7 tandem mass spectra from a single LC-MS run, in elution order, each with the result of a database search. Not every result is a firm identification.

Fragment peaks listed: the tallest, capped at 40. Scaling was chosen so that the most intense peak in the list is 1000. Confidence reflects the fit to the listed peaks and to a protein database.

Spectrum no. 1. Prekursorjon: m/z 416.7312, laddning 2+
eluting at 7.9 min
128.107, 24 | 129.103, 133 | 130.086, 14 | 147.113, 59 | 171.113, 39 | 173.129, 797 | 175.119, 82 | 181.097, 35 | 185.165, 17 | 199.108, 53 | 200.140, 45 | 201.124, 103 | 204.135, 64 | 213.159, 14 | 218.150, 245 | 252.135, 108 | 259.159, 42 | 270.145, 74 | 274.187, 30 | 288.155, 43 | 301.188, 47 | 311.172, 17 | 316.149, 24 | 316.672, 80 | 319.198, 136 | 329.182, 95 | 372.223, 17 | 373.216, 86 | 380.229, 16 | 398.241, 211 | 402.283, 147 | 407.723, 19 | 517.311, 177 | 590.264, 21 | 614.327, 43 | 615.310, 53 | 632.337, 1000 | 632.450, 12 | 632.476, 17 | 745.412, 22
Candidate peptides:
1. SIDDKVR	highly likely
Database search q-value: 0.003
Measured neutral mass: 831.448 Da
What each peak is:
173.129: a2
175.119: y1
201.124: b2
259.159: y4 2+
274.187: y2
288.155: a3
316.149: b3
316.672: y5 2+
373.216: y6 2+
402.283: y3
407.723: p-H2O 2+
517.311: y4
614.327: y5-H2O
615.310: y5-NH3
632.337: y5

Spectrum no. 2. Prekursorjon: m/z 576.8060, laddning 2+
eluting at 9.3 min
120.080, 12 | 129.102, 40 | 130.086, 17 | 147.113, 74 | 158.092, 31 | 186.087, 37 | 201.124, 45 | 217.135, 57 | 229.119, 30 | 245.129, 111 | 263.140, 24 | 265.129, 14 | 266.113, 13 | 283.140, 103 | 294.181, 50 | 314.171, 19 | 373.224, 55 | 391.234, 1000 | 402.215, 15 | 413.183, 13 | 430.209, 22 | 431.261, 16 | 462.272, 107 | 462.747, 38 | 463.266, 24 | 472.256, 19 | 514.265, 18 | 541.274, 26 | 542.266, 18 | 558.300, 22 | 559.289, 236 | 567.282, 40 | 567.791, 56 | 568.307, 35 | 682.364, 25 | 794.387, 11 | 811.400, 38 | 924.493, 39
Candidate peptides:
1. EVIENHGNLK	highly likely
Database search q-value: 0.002
Measured neutral mass: 1151.597 Da
What each peak is:
129.102: y1-H2O
130.086: y1-NH3
147.113: y1
201.124: a2
229.119: b2
431.261: y4
462.747: y8 2+
567.282: b5-H2O
567.791: p-H2O 2+
682.364: y6
794.387: y7-NH3
811.400: y7
924.493: y8

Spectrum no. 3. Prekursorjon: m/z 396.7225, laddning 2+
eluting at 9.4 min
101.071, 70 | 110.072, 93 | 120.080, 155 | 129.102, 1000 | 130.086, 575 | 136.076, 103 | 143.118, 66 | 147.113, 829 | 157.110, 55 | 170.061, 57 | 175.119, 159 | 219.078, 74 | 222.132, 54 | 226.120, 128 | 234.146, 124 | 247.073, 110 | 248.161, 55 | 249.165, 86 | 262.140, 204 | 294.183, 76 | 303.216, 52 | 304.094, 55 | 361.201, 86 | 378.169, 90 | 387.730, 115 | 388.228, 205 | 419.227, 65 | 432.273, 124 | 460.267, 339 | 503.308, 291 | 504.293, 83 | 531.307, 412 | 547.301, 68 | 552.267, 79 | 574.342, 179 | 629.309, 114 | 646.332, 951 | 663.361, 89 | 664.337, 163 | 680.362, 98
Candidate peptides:
1. RFGVADK	more likely than not
Measured neutral mass: 791.430 Da
What each peak is:
120.080: immonium F
129.102: y1-H2O
130.086: y1-NH3
147.113: y1
262.140: y2
361.201: b3
432.273: a4
460.267: b4
503.308: a5
531.307: b5
629.309: b6-NH3
646.332: b6

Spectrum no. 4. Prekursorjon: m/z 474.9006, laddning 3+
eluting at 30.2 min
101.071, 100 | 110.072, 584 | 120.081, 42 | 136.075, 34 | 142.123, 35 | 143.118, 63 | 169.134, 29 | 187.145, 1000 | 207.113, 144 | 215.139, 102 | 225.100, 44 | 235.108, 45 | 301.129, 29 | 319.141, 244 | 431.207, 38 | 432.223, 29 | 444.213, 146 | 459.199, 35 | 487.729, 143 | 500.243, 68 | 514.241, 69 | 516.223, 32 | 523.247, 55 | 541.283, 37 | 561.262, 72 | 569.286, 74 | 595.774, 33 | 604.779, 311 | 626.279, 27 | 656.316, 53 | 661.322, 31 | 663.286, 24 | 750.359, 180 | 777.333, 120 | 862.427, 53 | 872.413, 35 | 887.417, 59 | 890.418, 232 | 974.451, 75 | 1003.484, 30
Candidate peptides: not identified
Measured neutral mass: 1421.680 Da

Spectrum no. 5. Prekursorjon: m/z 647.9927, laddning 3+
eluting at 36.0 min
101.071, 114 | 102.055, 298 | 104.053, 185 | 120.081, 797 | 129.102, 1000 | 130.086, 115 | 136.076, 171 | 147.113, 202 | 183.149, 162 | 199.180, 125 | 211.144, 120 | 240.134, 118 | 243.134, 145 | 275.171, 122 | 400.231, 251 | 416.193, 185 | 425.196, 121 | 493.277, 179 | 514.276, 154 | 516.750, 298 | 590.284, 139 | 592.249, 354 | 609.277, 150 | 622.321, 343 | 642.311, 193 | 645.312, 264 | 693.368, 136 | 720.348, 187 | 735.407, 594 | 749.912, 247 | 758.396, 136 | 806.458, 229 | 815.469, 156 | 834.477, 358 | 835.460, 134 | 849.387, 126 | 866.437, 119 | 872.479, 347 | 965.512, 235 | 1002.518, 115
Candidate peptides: not identified
Measured neutral mass: 1940.956 Da

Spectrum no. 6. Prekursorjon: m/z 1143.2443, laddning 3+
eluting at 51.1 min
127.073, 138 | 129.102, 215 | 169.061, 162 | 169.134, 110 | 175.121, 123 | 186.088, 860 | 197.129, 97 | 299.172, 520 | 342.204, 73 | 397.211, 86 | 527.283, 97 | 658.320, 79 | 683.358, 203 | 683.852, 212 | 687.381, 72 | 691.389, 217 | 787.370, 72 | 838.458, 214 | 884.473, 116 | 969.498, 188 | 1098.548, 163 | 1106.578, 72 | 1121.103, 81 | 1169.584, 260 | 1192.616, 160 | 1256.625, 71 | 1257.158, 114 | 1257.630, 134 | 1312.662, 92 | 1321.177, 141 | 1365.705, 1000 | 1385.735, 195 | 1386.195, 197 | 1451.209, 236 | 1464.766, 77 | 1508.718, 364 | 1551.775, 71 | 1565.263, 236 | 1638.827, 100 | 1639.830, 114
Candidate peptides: none found
Measured neutral mass: 3426.711 Da
Several fragments fit a peptide of similar m/z: GQILDMEQEGDMSIIKSSVPVAEMFGFAGAIR, 3+, precursor 1142.90. Ions: y1 175.121, b2 186.088, b3 299.172, b5 527.283, b6 658.320, y7 691.389, b7 787.370, y8 838.458, y9 969.498, y11 1169.584, y13 1365.705, y14 1464.766, y16 1638.827

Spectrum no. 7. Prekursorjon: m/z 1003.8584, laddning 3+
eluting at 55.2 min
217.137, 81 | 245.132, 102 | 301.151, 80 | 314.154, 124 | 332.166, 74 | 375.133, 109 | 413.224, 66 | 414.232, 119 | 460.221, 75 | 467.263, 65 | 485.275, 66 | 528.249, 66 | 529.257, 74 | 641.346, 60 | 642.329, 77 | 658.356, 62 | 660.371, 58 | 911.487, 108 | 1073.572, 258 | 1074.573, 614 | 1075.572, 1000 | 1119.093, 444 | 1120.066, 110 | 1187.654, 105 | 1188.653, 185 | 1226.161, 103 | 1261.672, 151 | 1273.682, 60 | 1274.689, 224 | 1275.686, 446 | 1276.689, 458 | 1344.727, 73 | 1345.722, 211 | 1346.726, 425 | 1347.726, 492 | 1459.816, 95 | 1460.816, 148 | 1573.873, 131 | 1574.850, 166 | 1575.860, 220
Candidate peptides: no confident match
Measured neutral mass: 3008.553 Da

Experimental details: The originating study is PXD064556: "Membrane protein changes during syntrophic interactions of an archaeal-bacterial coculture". Species listed for the study: Nitratidesulfovibrio vulgaris str. Hildenborough and Methanococcus maripaludis S2. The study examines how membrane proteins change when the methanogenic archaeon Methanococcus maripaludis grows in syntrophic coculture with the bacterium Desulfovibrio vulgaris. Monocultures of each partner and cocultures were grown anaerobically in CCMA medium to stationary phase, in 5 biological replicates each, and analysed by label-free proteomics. Experimental condition: treatment: monoculture; material: whole cells; medium: CCMA medium, anaerobic, 37 °C; time: stationary phase. Peptides were produced with trypsin as the protease. For these measurements the instrument was Orbitrap Exploris 480 and fragmentation was done by HCD.